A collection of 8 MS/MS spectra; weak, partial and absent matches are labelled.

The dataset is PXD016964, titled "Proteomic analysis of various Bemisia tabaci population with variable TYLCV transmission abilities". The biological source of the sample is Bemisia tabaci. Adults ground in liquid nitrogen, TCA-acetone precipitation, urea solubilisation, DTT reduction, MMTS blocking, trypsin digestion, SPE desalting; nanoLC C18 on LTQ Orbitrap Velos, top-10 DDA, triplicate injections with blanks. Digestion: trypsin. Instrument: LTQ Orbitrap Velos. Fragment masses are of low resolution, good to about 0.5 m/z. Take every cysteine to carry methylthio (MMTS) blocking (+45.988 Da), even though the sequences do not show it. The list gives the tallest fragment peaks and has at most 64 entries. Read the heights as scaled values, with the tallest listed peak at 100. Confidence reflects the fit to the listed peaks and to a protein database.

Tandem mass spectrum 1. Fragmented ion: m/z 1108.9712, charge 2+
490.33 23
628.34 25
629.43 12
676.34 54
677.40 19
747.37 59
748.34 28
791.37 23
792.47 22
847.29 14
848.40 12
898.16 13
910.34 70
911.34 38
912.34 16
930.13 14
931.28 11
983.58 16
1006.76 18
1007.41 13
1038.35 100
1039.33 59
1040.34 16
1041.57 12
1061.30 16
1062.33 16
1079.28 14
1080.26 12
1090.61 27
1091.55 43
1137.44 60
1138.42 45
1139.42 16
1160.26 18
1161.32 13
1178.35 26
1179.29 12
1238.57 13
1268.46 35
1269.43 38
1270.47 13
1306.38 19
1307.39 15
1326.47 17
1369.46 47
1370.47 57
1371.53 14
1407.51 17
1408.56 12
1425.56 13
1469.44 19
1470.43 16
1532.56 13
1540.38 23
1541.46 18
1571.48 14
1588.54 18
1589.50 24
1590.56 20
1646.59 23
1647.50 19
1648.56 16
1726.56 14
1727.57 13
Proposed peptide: YSGDFGGYTMVQYAWNSNR with an M+1 precursor
Certainty: leaning, 65%
Other candidates: YSGDFGGYTMVQ[Deamidated]YAWNSNR - doubtful, 20%; other - doubtful, 15%
Ions assigned, taking the likeliest candidate: 676.34 = y(5), 677.40 = y(5) M+1, 747.37 = y(6), 748.34 = y(6) M+1, 847.29 = b(8), 910.34 = y(7), 911.34 = y(7) M+1, 983.58 = y(17)++, 1038.35 = y(8), 1039.33 = y(8) M+1, 1061.30 = b(10)-H2O, 1079.28 = b(10), 1080.26 = b(10) M+1, 1137.44 = y(9), 1138.42 = y(9) M+1, 1160.26 = b(11)-H2O, 1161.32 = b(11)-H2O M+1, 1178.35 = b(11), 1179.29 = b(11) M+1, 1268.46 = y(10), 1306.38 = b(12), 1307.39 = b(12) M+1, 1369.46 = y(11), 1469.44 = b(13), 1470.43 = b(13) M+1, 1532.56 = y(12), 1540.38 = b(14), 1541.46 = b(14) M+1, 1589.50 = y(13), 1590.56 = y(13) M+1, 1646.59 = y(14), 1647.50 = y(14) M+1, 1726.56 = b(15), 1727.57 = b(15) M+1

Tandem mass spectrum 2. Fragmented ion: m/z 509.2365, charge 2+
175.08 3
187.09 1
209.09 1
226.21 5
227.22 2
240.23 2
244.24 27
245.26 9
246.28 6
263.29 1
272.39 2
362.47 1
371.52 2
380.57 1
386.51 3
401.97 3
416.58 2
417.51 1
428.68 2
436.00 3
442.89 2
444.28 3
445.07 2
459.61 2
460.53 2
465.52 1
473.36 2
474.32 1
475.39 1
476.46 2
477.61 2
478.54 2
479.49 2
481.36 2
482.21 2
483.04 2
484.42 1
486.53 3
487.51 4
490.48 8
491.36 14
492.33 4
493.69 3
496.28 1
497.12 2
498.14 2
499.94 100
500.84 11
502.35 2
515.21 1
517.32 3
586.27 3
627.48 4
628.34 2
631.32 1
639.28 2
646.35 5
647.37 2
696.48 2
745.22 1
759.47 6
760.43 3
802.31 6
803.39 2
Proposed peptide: DVSEAENPR with an M+1 precursor
Certainty: leaning, 65%
Other candidates: other - doubtful, 35%
Ions assigned: 175.08 = y(1), 498.14 = y(4)-NH3, 499.94 = parent-H2O++, 586.27 = y(5), 802.31 = y(7), 803.39 = y(7) M+1

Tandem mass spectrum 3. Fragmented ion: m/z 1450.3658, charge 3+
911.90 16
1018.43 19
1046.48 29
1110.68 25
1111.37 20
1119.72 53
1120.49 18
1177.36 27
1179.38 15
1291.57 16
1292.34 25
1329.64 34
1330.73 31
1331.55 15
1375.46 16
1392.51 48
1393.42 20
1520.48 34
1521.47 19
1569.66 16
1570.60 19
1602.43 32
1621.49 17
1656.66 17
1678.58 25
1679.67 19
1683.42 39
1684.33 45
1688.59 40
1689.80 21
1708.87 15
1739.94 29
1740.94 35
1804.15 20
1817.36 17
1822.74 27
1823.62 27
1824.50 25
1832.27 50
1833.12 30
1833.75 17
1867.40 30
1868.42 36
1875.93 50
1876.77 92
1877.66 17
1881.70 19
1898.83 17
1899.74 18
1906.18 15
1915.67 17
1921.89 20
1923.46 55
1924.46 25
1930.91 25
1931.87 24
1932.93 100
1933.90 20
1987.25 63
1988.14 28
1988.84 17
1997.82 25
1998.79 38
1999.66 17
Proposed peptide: AAN[Deamidated]EVISGQLYEEHFPLVIWQTGSGTQTNMNTNEVISNR
Certainty: tentative, 40%
Other candidates: AANEVISGQLYEEHFPLVIWQTGSGTQTNMNTNEVISNR with an M+1 precursor - tentative, 40%; AANEVISGQ[Deamidated]LYEEHFPLVIWQTGSGTQTNMNTNEVISNR - doubtful, 10%
Protein: fumarate hydratase (BEMITA_LOCUS5487, A0A7S5HFZ5)
Ions assigned, taking the likeliest candidate: 911.90 = y(17)++, 1046.48 = y(9), 1119.72 = y(20)++, 1177.36 = y(10), 1291.57 = y(11), 1292.34 = b(23)++, 1375.46 = y(12)-NH3, 1392.51 = y(12), 1393.42 = y(12) M+1, 1520.48 = y(13), 1521.47 = y(13) M+1, 1621.49 = y(14), 1678.58 = y(15), 1679.67 = y(15) M+1, 1683.42 = y(29)++, 1739.94 = y(30)++, 1804.15 = y(31)++, 1822.74 = y(17), 1823.62 = y(17) M+1, 1832.27 = y(32)++, 1875.93 = y(33)++, 1881.70 = b(17)-H2O or b(34)++, 1921.89 = b(35)-H2O++, 1923.46 = y(18) or y(34)-H2O++, 1930.91 = b(35)++, 1932.93 = y(34)++, 1987.25 = b(36)++, 1998.79 = b(18), 1999.66 = b(18) M+1

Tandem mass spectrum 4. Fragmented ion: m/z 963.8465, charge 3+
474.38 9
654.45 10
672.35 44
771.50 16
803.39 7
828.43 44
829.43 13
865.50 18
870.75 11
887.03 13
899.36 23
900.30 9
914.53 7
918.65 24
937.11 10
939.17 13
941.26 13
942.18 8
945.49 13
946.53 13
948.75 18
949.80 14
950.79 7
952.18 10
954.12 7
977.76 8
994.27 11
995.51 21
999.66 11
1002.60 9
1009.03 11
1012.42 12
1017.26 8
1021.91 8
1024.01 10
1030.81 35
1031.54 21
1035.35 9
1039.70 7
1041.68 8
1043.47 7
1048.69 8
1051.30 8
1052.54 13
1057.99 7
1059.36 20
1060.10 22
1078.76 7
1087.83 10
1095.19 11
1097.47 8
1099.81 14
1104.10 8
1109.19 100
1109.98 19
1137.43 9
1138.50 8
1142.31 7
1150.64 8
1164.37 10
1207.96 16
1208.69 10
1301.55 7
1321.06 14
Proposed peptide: ELSDAFAVEGGVLKLEAFIAGVPTPETK with an M+1 precursor
Certainty: fairly confident, 90%
Other candidates: none
Mods: none
Matched intensity: 41%
Backbone bonds with an ion: 8 of 27
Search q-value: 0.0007
Protein: Uncharacterized protein (BEMITA_LOCUS10846, A0A9P0AKB1)
Ions assigned: 474.38 = y(4), 672.35 = y(6), 771.50 = y(7), 828.43 = y(8), 829.43 = y(8) M+1, 865.50 = b(17)++, 899.36 = y(9), 900.30 = y(9) M+1, 939.17 = b(18)++, 995.51 = b(19)++ or y(10)-NH3, 1012.42 = y(10), 1030.81 = b(20)++, 1109.19 = b(22)++, 1321.06 = b(26)++

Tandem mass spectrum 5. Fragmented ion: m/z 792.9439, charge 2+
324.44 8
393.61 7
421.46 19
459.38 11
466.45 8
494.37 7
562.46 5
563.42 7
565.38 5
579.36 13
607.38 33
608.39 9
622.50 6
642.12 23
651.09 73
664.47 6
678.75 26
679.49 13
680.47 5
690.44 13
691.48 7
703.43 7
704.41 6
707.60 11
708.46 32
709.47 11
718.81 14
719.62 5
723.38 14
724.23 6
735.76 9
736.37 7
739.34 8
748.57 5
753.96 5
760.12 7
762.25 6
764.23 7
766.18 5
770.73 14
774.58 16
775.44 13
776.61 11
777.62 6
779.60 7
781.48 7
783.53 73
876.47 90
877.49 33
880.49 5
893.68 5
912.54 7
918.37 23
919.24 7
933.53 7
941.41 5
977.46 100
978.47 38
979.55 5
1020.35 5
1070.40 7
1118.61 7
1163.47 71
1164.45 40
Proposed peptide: IGIHWTPTLVAYGR with an M+1 precursor
Certainty: confident, 99%
Other candidates: none
Mods: none
Matched intensity: 67%
Backbone bonds with an ion: 8 of 13
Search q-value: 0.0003
Protein: Uncharacterized protein (BEMITA_LOCUS13215, A0A9P0AP48)
Ions assigned: 421.46 = b(4), 466.45 = y(4), 565.38 = y(5), 579.36 = a(5), 607.38 = b(5), 608.39 = b(5) M+1, 642.12 = y(11)-H2O++, 651.09 = y(11)++, 690.44 = b(6)-H2O, 691.48 = b(6)-H2O M+1, 707.60 = y(12)++, 708.46 = b(6), 709.47 = b(6) M+1, 779.60 = y(7), 783.53 = parent-H2O++, 876.47 = y(8), 877.49 = y(8) M+1, 977.46 = y(9), 978.47 = y(9) M+1, 1118.61 = b(10), 1163.47 = y(10), 1164.45 = y(10) M+1

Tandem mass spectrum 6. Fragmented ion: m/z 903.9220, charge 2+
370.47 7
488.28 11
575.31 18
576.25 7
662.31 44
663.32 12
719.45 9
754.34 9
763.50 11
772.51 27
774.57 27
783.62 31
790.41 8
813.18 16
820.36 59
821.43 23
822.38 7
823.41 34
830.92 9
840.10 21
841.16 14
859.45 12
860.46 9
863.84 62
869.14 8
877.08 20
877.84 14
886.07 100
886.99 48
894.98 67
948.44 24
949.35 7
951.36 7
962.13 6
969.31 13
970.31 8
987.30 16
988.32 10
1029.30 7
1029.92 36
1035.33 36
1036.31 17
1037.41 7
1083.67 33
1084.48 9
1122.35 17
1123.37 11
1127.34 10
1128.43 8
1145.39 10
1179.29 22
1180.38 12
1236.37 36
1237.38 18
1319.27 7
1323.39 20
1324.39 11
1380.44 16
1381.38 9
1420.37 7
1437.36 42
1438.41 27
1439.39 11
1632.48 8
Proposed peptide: AGIQGGSGGSSQGTSSNQAR
Certainty: confident, 99%
Other candidates: none
Mods: none
Matched intensity: 61%
Backbone bonds with an ion: 16 of 19
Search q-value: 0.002
Protein: Chitin-binding type-2 domain-containing protein (BEMITA_LOCUS8947, A0A9P0AEP4)
Ions assigned: 488.28 = y(4), 575.31 = y(5), 576.25 = y(5) M+1, 662.31 = y(6), 663.32 = y(6) M+1, 719.45 = y(16)++, 754.34 = b(10)-H2O, 763.50 = y(7), 772.51 = b(10), 783.62 = y(17)++, 820.36 = y(8), 821.43 = y(8) M+1, 830.92 = y(18)-H2O++, 840.10 = y(18)++, 859.45 = b(11), 894.98 = parent-H2O++, 948.44 = y(9), 949.35 = y(9) M+1, 969.31 = b(12)-H2O, 987.30 = b(12), 988.32 = b(12) M+1, 1035.33 = y(10), 1036.31 = y(10) M+1, 1122.35 = y(11), 1123.37 = y(11) M+1, 1127.34 = b(14)-H2O, 1145.39 = b(14), 1179.29 = y(12), 1180.38 = y(12) M+1, 1236.37 = y(13), 1237.38 = y(13) M+1, 1319.27 = b(16), 1323.39 = y(14), 1324.39 = y(14) M+1, 1380.44 = y(15), 1381.38 = y(15) M+1, 1420.37 = y(16)-NH3, 1437.36 = y(16), 1438.41 = y(16) M+1, 1632.48 = b(19)

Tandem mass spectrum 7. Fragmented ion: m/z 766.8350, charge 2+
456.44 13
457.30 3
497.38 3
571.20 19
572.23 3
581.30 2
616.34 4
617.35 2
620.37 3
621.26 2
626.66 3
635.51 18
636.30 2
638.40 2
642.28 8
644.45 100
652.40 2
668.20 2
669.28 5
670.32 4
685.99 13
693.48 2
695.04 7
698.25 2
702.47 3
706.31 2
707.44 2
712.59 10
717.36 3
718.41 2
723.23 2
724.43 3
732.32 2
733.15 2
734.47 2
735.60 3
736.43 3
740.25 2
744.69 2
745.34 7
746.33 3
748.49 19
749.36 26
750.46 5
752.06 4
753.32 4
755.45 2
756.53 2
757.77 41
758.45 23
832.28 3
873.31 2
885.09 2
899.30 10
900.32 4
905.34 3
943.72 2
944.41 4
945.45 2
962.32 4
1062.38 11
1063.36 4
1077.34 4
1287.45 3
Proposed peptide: SGTPQYEQAN[Deamidated]GHSR
Certainty: confident, 98%
Other candidates: none
Mods: deamidation on N10
Matched intensity: 53%
Backbone bonds with an ion: 7 of 13
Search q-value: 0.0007
Protein: PDZ domain-containing protein (BEMITA_LOCUS6647, A0A9P0A9I9)
Ions assigned: 571.20 = y(5), 572.23 = y(5) M+1, 616.34 = b(6)-H2O, 642.28 = y(6), 644.45 = y(11)++, 685.99 = y(12)-H2O++, 723.23 = y(13)++, 745.34 = b(7)-H2O, 753.32 = y(7)-NH3, 757.77 = parent-H2O++, 873.31 = b(8)-H2O, 899.30 = y(8), 900.32 = y(8) M+1, 944.41 = b(9)-H2O, 962.32 = b(9), 1062.38 = y(9), 1063.36 = y(9) M+1, 1077.34 = b(10), 1287.45 = y(11)

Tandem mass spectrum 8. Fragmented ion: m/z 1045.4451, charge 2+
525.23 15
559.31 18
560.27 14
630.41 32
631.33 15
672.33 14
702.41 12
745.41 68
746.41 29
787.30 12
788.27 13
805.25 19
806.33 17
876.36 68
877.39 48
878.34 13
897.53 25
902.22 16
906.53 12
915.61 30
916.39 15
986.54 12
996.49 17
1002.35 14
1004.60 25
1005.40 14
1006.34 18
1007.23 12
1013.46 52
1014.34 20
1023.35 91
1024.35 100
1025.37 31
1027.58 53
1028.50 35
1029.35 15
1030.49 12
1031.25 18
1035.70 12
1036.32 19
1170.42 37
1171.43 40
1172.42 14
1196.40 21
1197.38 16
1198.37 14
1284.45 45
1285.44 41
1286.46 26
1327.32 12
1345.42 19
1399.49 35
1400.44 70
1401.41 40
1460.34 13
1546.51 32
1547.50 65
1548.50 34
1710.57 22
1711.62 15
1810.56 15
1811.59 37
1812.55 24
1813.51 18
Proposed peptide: MM[Oxidation]TYFDN[Deamidated]FFMDANNAIK
Certainty: tentative, 60%
Other candidates: M[Oxidation]MTYFDN[Deamidated]FFMDANNAIK - doubtful, 35%
Ions assigned, taking the likeliest candidate: 525.23 = b(4)-H2O, 559.31 = y(5), 630.41 = y(6), 631.33 = y(6) M+1, 745.41 = y(7), 746.41 = y(7) M+1, 787.30 = b(6)-H2O, 805.25 = b(6), 876.36 = y(8), 877.39 = y(8) M+1, 902.22 = b(7)-H2O, 906.53 = y(15)++, 1006.34 = y(9)-NH3, 1007.23 = y(9)-NH3 M+1, 1023.35 = y(9), 1036.32 = parent-H2O++, 1170.42 = y(10), 1196.40 = b(9)-H2O, 1197.38 = b(9)-H2O M+1, 1285.44 = y(11), 1286.46 = y(11) M+1, 1327.32 = b(10)-H2O, 1345.42 = b(10), 1400.44 = y(12), 1401.41 = y(12) M+1, 1460.34 = b(11), 1547.50 = y(13), 1548.50 = y(13) M+1, 1710.57 = y(14), 1711.62 = y(14) M+1, 1811.59 = y(15)